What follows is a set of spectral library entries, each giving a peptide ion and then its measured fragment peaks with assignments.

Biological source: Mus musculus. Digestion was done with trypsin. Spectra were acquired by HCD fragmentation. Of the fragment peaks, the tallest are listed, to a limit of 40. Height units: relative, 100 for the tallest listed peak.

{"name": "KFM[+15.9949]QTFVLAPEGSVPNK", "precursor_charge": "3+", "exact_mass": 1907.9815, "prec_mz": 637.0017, "peak_mz": [120.08,129.10,136.06,147.11,175.12,199.11,211.33,212.10,215.14,227.10,229.12,284.12,298.18,358.21,414.22,414.25,424.24,427.22,452.21,488.76,538.30,542.34,545.30,574.29,579.33,601.33,629.37,652.31,700.41,703.41,730.37,799.38,827.43,834.45,847.48,855.44,898.45,976.52,1011.54,1082.57], "h": [52,58,17,19,19,25,37,12,11,24,20,16,63,94,99,41,30,58,15,15,21,13,13,14,11,33,40,16,61,13,21,41,100,12,65,11,90,63,27,16], "ann": ["imm(F)","y1-H2O","","y1","","internal PE-CO","","internal PN","","internal PE","","internal PEG","","y3","y8++","","","","","","","","","","","y6","","b5","","","y7","b6","y8","b7-CH4SO","","","b7","","b8","b9"]}
Confidence: secure, 99%

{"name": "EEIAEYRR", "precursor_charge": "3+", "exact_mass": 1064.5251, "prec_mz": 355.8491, "peak_mz": [102.06,110.07,112.05,112.09,120.08,129.07,129.10,130.09,136.06,136.08,147.11,152.06,159.11,167.08,173.09,175.12,195.08,197.13,201.09,209.47,209.48,213.09,215.14,241.08,247.65,249.18,285.01,286.01,303.97,312.17,347.69,350.17,369.23,404.23,428.74,459.74,468.75,477.26,606.30,677.34], "h": [13,7,4,6,9,8,15,4,4,4,5,5,10,7,6,22,14,7,5,23,4,8,4,9,33,4,12,20,7,13,100,4,5,64,11,13,5,6,7,7], "ann": ["a1","","","imm(R-NH3)","","","","","","imm(Y)","","","","","internal AE-CO","y1","","","internal AE","","","","","b2-H2O","y3++","","","","","y4++","y5++","p-NH3+++","","y6++","","y7-H2O++","y7++","y3-NH3","y4-NH3","y5-NH3"]}
Confidence: secure, 99%

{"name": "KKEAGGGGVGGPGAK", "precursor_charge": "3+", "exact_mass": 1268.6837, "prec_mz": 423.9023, "peak_mz": [115.05,129.07,129.10,130.09,141.10,147.11,155.08,157.10,172.11,186.62,211.31,218.15,226.12,269.12,275.17,293.17,312.17,314.67,320.67,334.18,340.16,343.19,370.21,372.22,378.72,392.72,429.25,468.26,486.27,514.30,557.27,571.32,585.34,628.34,642.36,667.35,668.34,685.36,699.38,784.43], "h": [6,2,20,3,2,6,2,3,2,11,4,4,3,3,3,4,5,2,2,2,9,4,6,18,20,2,11,2,100,2,3,3,7,6,5,4,10,34,3,2], "ann": ["internal GG","internal AG","b2++","y1-NH3","","y1","internal GP","internal GV","","y4++","","y2","internal PGA","internal GGPG","y3","y7++","","b7++","","b8-H2O++","","b8++","","y4","","b9++","y5","","y6","b5","","b6","y7","b7","y8","b8-H2O","b8-NH3","b8","y9","b9"]}
Confidence: secure, 99%

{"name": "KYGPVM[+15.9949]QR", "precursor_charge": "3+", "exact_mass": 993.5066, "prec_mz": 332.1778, "peak_mz": [110.07,129.10,130.09,136.08,141.10,147.11,149.06,155.08,173.13,175.12,181.13,209.63,211.04,225.10,286.15,291.67,303.18,303.98,314.17,318.14,319.67,326.19,349.19,359.19,368.20,369.19,386.21,401.74,410.74,415.74,424.74,446.24,450.21,485.28,545.31,549.28,570.37,596.39,657.41,683.42], "h": [100,38,30,14,7,15,10,7,33,23,9,6,23,22,10,9,30,7,8,7,8,8,30,7,8,7,46,12,22,8,13,21,39,9,15,6,6,8,34,10], "ann": ["","","","imm(Y)","","","","","","y1","","","","","y2-NH3","","y2","","","internal YGP","","","b3","","","","y3-CH4SO","","","","","b4","y3","y4-CH4SO","b5","y4","","","",""]}
Confidence: secure, 99%

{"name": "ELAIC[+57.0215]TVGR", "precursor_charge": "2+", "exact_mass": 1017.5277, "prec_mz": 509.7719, "peak_mz": [102.06,113.04,120.08,129.07,129.10,131.07,133.09,136.06,136.08,152.06,157.06,157.13,173.13,175.12,185.13,197.13,201.12,211.35,211.36,215.14,225.12,231.10,232.14,243.13,296.16,296.65,303.97,314.17,331.21,381.25,432.26,501.31,592.29,603.31,687.38,688.38,705.37,776.41,816.42,817.43], "h": [7,26,14,6,18,6,22,23,12,7,55,20,68,21,7,15,26,8,16,54,8,26,8,20,11,7,6,9,6,8,25,7,100,8,13,26,31,60,8,39], "ann": ["a1","","","","","","","","","","","internal LA-CO","internal TV-CO","y1","internal LA","","internal TV","","","a2","b2-H2O","","y2","b2","b3-H2O","y5++","","b3","y3","","y4","","y5","","","","y6","y7","",""]}
Confidence: secure, 99%